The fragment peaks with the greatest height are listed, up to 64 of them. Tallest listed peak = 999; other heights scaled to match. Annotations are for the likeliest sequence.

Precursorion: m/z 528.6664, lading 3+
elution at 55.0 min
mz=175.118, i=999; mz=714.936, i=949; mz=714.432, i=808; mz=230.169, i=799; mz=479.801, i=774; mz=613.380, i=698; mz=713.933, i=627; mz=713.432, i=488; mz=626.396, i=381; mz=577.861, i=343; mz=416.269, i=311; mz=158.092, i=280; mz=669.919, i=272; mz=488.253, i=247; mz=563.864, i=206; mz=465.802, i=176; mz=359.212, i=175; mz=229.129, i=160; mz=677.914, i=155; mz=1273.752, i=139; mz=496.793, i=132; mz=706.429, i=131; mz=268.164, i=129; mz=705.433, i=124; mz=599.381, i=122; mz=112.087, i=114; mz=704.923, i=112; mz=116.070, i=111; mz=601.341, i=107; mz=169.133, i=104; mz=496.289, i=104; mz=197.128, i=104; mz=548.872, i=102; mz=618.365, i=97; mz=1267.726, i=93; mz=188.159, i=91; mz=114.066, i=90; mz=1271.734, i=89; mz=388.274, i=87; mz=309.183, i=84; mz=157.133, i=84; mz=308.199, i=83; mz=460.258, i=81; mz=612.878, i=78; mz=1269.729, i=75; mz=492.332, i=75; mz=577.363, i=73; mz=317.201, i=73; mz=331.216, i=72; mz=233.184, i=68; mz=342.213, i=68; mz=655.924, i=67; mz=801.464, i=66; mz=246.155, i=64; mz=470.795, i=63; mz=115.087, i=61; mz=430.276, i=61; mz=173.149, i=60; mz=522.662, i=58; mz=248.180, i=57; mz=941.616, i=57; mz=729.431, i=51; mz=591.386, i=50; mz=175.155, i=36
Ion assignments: 175.118 y1 +R; 246.155 y2 +A; 430.276 y4 +AL; 626.396 y6 +PV; 492.332 y7^2+ +K(tmt); 548.872 y8^2+ +L; 359.212 b1 +(tmt)-E; 488.253 b2 +E; 601.341 b3 +L; 479.801 b4^2+ +K(tmt); 577.861 b6^2+ +PV; 613.380 b7^2+ +A; 669.919 b8^2+ +L; 158.092 y1-17; 229.129 y2-17; 342.213 y3-17; 470.795 b4-18^2+; 331.216 a1; 460.258 a2; 522.662 precursor-18^3+; 169.133 int PV-28; 197.128 int PV; 268.164 int PVA; 112.087 imm. R-17; 230.169 cleaved tag
Proposed sequence: (tmt)-EELK(tmt)PVALAR
Estimated confidence: 0.99
Theoretical neutral mass: 1582.9812 Da
Error: -2.4 ppm
Share of listed intensity explained: 50%
Backbone bonds with an ion: 8 of 9
Protein match: Lipoamide acyltransferase component of branched-chain alpha-keto acid dehydrogenase complex, mitochondrial (Dbt, P53395)
Residues: 292-301
Measured neutral mass: 1582.977 Da
Order taken from the database: P5-V6

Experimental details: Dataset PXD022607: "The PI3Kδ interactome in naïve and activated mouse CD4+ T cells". Sample source (organism): Mus musculus. Sample conditions: material: CD4+ T cell blasts; extract: streptavidin affinity purification; mixed: p110δ-AviTag vs control pull-down, unstimulated vs TCR-stimulated. Enzymatic digestion was performed using trypsin. Note that the data were acquired on Q Exactive Plus with HCD fragmentation.